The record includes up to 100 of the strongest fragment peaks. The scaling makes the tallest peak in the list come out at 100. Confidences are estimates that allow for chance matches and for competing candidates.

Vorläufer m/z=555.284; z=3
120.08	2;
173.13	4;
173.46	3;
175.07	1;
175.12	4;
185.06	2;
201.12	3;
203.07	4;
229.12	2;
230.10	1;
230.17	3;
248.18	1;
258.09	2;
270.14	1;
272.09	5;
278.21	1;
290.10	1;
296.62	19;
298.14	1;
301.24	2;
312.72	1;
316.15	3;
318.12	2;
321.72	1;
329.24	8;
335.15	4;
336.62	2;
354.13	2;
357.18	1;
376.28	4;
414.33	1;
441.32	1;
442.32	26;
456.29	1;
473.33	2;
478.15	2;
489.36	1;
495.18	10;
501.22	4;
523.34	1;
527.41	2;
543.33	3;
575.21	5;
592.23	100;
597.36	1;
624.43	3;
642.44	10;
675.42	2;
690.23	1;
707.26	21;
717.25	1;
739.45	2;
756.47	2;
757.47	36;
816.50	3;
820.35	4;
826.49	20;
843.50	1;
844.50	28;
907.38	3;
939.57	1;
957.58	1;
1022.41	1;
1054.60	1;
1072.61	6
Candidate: (+229.16)-VLISDSLDPC(+57.02)C(+57.02)R
ID confidence: secure
Alternative assignments: none
Modified residues: a TMT 6/10/11-plex tag on the N-terminus, carbamidomethylation on C10 and carbamidomethylation on C11; Molecular formula: C66[13C]4H119N18[15N]O23S2; Theoretical neutral mass: 1662.8272 Da; Intensity explained: 91%; Bonds covered: 10 of 11; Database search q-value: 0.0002; Source protein: D-3-phosphoglycerate dehydrogenase (PHGDH, O43175); Position in protein: 9-20; Residues whose order the peaks leave open: I3-S4
Labelled peaks: y4 (592.23); b5 (757.47); b6 (844.50); b2 (442.32); y5 (707.26); b6-H2O (826.49); y4^2+ (296.62); y3 (495.18); b4 (642.44); b1 (329.24); b8 (1072.61); y4-NH3 (575.21); int. SDS-H2O (272.09); int. IS-CO (173.13); y2 (335.15); y6 (820.35); y1 (175.12); int. SD (203.07); intact tag (230.17); b4-H2O (624.43); int. IS (201.12); a6 (816.50); y7 (907.38); int. ISD (316.15); a1 (301.24); int. PC(+57.02) (258.09); int. LD (229.12); b5-H2O (739.45); y3-NH3 (478.15); y2-NH3 (318.12); y5^2+ (354.13); a3 (527.41); int. SD-H2O (185.06); b7 (957.58); int. SD-CO (175.07); int. ISD-H2O (298.14); y5-NH3 (690.23); int. PC(+57.02)-CO (230.10); int. SDS (290.10); y8 (1022.41); b7-H2O (939.57); a2 (414.33); b8-H2O (1054.60)

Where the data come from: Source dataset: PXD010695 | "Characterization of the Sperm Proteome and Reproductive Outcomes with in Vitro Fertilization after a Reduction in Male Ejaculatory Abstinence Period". The sample under study is from Homo sapiens. Sample conditions: material: sperm from semen; clinical group: normal. The peptides come from proteins digested with trypsin. Instrument: Orbitrap Fusion; fragmentation: HCD.